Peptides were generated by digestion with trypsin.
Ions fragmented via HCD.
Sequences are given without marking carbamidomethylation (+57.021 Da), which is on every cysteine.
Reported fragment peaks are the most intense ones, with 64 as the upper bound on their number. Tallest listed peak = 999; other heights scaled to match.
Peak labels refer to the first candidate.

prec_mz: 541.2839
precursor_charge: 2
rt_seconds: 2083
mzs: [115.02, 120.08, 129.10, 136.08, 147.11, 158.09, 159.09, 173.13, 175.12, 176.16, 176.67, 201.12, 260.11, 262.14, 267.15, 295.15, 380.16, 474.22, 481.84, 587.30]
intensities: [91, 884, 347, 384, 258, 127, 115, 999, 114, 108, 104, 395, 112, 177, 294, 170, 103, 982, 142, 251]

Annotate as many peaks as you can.
* 173.13 = a2
* 474.22 = y4
* 120.08 = F immonium
* 201.12 = b2
* 129.10 = y1-H2O
* 147.11 = y1
* 587.30 = y5
* 262.14 = y2

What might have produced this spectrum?
SIFFIPDDK, 99%

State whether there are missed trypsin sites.
None present.

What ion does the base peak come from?
m/z 173.13 = a2; the first 2 residues (SI), charge 1+, minus CO.

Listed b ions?
b2.